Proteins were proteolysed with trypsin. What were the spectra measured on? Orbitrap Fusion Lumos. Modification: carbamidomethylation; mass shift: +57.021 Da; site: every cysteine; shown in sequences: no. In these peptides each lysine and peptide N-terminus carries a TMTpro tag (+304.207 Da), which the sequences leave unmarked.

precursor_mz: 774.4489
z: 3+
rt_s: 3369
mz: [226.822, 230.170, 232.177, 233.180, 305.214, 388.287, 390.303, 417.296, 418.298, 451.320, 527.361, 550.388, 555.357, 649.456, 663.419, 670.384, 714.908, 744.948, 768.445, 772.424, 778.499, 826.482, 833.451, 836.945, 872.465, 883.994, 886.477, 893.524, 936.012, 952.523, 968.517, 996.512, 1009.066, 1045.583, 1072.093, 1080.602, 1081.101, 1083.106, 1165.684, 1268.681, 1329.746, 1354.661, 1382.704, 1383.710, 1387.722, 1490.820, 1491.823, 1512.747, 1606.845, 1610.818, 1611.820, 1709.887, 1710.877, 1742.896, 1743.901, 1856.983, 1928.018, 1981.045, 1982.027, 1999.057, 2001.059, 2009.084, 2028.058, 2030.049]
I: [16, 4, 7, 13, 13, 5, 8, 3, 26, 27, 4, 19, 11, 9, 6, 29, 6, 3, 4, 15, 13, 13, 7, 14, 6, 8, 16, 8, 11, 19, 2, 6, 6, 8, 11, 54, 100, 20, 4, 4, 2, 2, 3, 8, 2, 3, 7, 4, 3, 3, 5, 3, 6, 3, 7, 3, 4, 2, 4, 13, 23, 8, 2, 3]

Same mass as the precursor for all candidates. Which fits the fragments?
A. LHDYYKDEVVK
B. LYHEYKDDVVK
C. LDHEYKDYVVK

Answer: A (LHDYYKDEVVK). Ion matches (b and y): 20 for A, 8 for B and 10 for C.

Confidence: 99%
Fragment ions: intact tag 305.214, a1 390.303, b1 418.298, y1 451.320, a2 527.361, y2 550.388, b2 555.357, y3 649.456, y6++ 663.419, b3 670.384, b6++ 714.908, y7++ 744.948, precursor-H2O+++ 768.445, b7++ 772.424, y4 778.499, y8++ 826.482, b4 833.451, b8++ 836.945, y9++ 883.994, b9++ 886.477, y5 893.524, b10++ 936.012, y10++ 952.523, a5 968.517, b5 996.512